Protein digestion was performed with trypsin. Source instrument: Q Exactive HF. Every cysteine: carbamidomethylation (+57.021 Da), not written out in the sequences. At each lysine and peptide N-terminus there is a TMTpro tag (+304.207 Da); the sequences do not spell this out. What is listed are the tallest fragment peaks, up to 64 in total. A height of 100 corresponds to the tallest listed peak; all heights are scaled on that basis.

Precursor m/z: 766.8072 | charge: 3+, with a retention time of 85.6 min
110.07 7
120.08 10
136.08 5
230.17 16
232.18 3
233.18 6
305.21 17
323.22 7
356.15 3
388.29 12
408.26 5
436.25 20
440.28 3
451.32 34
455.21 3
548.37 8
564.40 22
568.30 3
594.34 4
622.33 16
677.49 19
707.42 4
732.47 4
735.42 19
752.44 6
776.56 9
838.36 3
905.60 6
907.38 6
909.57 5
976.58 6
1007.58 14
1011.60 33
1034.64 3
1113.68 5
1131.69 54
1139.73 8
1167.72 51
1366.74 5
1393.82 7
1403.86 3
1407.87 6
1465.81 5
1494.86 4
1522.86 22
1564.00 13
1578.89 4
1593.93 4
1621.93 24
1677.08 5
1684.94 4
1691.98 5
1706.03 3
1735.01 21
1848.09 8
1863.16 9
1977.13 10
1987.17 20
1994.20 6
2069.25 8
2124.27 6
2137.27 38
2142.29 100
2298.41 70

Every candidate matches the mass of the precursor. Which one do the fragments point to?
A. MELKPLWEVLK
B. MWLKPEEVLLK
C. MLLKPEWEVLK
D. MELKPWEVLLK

The peptide is MWLKPEEVLLK (B).

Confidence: very high
Matched peaks:
ion	m/z
parent	2298.41
y(7)	1131.69
b(4)	1167.72
y(1)	451.32
b(8)	1621.93
b(7)	1522.86
y(2)	564.40
b(9)	1735.01
b(1)	436.25
b(3)	735.42
y(3)	677.49
tag ion	305.21
b(2)	622.33
y(8)	1564.00
y(10)	1863.16
y(4)	776.56
b(10)	1848.09
a(4)	1139.73
b(6)	1393.82
y(5)	905.60
y(9)	1677.08
y(7)-H2O	1113.68
a(1)	408.26
internal-WLK	732.47
a(8)	1593.93
a(3)	707.42
a(7)	1494.86
a(2)	594.34
internal-PEEV	455.21
internal-PEE	356.15
internal-PEEVL	568.30
y(6)	1034.64